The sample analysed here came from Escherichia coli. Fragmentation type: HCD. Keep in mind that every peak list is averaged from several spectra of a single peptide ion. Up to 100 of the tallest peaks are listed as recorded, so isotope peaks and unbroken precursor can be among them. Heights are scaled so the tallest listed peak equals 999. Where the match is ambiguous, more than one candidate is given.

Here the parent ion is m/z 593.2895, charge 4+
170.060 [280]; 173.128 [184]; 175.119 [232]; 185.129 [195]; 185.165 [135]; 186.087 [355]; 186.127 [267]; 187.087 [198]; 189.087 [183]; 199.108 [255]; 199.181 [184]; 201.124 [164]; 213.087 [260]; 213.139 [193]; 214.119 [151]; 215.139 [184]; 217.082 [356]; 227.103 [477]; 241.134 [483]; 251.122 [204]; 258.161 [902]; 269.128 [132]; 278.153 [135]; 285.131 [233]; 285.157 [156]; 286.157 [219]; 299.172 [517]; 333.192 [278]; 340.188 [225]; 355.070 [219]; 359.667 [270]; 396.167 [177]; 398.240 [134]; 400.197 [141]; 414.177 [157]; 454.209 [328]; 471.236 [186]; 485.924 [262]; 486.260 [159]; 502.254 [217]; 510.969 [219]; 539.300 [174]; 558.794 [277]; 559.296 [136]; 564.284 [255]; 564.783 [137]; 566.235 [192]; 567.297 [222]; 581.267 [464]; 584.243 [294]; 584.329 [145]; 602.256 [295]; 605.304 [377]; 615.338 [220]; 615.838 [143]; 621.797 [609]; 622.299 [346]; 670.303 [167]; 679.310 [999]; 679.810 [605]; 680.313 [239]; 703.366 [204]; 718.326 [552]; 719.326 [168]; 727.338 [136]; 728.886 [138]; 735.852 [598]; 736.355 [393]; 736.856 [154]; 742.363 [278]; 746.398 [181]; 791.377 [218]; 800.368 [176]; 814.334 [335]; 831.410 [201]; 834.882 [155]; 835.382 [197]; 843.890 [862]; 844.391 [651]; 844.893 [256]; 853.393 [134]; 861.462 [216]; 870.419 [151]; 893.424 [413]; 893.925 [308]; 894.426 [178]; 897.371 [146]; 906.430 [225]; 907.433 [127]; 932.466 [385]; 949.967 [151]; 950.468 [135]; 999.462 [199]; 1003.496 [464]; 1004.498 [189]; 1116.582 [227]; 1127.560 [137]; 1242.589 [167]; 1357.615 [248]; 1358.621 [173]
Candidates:
* WVN[Deamidated]ALVSELN[Deamidated]DKEQHGSQWK 0.99
Formula: C105H156N28O35
Monoisotopic mass: 2369.1288 Da
Bond coverage: 14 of 19
Source protein: DNA gyrase subunit B (gyrB, P0AES6)
Residues: 629-648
Taxon: Escherichia coli
Order not shown by the fragments: W1-V2, N3-A4, G16-Q18, W19-K20
Peak labels: 258.161 a2, 286.157 b2, 333.192 y2, 454.209 b4-H2O, 564.284 y9^2, 564.783 y9^2 M+1, 567.297 b5-H2O, 605.304 y5, 621.797 y10^2, 622.299 y10^2 M+1, 670.303 y11-H2O^2, 679.310 y11^2, 679.810 y11^2 M+1, 680.313 y11^2 M+2, 727.338 y12-NH3^2, 735.852 y12^2, 736.355 y12^2 M+1, 736.856 y12^2 M+2, 742.363 y6, 800.368 y13^2, 834.882 y14-H2O^2, 835.382 y14-NH3^2, 843.890 y14^2, 844.391 y14^2 M+1, 844.893 y14^2 M+2, 853.393 y7-NH3, 870.419 y7, 893.424 y15^2, 893.925 y15^2 M+1, 894.426 y15^2 M+2, 949.967 y16^2, 950.468 y16^2 M+1, 999.462 y8, 1127.560 y9, 1242.589 y10, 1357.615 y11, 1358.621 y11 M+1